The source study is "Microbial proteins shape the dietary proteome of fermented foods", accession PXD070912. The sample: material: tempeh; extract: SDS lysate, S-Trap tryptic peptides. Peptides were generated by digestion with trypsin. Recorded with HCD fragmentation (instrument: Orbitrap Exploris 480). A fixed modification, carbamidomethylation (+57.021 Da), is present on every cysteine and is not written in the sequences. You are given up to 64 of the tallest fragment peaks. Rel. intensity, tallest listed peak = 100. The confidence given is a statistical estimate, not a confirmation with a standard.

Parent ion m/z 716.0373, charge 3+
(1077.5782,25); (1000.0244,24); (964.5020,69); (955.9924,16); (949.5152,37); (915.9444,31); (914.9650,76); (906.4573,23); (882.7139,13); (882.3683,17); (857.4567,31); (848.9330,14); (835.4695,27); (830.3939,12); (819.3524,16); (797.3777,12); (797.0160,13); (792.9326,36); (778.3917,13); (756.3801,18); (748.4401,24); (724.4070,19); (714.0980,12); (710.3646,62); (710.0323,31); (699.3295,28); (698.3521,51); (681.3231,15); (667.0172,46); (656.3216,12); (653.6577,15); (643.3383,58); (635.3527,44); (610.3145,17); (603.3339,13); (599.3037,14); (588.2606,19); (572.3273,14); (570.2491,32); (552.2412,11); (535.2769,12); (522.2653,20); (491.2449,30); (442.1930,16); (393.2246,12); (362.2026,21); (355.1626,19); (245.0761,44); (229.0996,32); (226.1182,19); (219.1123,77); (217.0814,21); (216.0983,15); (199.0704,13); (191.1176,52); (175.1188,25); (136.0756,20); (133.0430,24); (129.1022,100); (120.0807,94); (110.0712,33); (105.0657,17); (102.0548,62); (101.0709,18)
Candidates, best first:
1. FAVDEHNKKQNSLLEFAR | almost certain, 99%
PTMs: none | Precursor error: -3.1 ppm | Explained intensity: 65% | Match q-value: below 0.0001 | Measured neutral mass: 2145.090 Da | Stretches of unproven order: N7-K8, F16-A17
Marked peaks: 175.1188 [y(1)], 393.2246 [y(3)], 522.2653 [y(4)], 635.3527 [y(5)], 748.4401 [y(6)], 835.4695 [y(7)], 949.5152 [y(8)], 1077.5782 [y(9)], 603.3339 [y(10)(2+)], 724.4070 [y(12)(2+)], 792.9326 [y(13)(2+)], 857.4567 [y(14)(2+)], 914.9650 [y(15)(2+)], 610.3145 [y(15)(3+)], 964.5020 [y(16)(2+)], 643.3383 [y(16)(3+)], 1000.0244 [y(17)(2+)], 667.0172 [y(17)(3+)], 219.1123 [b(2)], 535.2769 [b(9)(2+)], 599.3037 [b(10)(2+)], 656.3216 [b(11)(2+)], 756.3801 [b(13)(2+)], 848.9330 [y(14)-NH3(2+)], 906.4573 [y(15)-NH3(2+)], 955.9924 [y(16)-NH3(2+)], 191.1176 [a(2)], 710.0323 [precursor-H2O(3+)], 710.3646 [precursor-NH3(3+)], 217.0814 [int DE-CO], 245.0761 [int DE], 101.0709 [imm(Q)], 102.0548 [imm(E)], 110.0712 [imm(H)], 120.0807 [imm(F)]